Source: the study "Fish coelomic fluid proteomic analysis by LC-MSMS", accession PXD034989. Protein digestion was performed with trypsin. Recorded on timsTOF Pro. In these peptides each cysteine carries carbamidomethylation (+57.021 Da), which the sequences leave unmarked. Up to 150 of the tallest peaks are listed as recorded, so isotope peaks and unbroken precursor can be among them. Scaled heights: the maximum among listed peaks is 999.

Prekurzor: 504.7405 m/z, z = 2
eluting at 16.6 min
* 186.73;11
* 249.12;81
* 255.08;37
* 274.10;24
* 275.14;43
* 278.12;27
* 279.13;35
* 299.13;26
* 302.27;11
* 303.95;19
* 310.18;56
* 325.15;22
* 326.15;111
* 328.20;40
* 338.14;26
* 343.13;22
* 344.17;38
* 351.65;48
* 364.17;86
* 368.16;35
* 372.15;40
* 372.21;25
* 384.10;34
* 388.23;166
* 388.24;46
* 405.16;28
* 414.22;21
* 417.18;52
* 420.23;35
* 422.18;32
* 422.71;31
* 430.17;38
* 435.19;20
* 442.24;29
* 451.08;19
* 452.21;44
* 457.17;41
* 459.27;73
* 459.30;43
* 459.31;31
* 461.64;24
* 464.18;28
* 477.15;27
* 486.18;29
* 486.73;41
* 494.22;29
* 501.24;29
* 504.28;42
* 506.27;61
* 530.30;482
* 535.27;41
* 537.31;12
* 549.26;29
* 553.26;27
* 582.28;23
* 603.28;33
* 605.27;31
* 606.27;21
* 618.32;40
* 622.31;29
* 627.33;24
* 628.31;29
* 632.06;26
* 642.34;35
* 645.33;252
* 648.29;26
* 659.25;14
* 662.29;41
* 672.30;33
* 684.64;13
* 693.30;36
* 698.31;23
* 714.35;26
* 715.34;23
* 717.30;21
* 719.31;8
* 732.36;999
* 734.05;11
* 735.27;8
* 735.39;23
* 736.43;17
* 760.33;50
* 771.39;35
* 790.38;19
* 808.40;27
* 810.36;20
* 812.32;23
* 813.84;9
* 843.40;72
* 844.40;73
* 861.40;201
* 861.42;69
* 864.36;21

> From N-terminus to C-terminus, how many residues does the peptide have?
Number of residues: 10.

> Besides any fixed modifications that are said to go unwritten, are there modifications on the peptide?
Negative.

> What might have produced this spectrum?
FESDAAGVGR [high, 99%]

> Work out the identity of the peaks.
m/z 732.36: y8
m/z 530.30: y6
m/z 645.33: y7
m/z 861.40: y9
m/z 388.23: y4
m/z 249.12: a2
m/z 459.27: y5
m/z 442.24: y5-NH3
m/z 628.31: y7-NH3
m/z 714.35: y8-H2O
m/z 274.10: int. SDA
m/z 715.34: y8-NH3

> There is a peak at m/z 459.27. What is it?
m/z 459.27 is assigned as y5, that is, the last 5 residues (AGVGR), charge 1+.

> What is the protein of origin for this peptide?
Zona pellucida protein AX 4 (LOC116049018, A0A8C9YLR4, Sander lucioperca), residues 703 to 712.

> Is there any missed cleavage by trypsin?
The peptide contains none.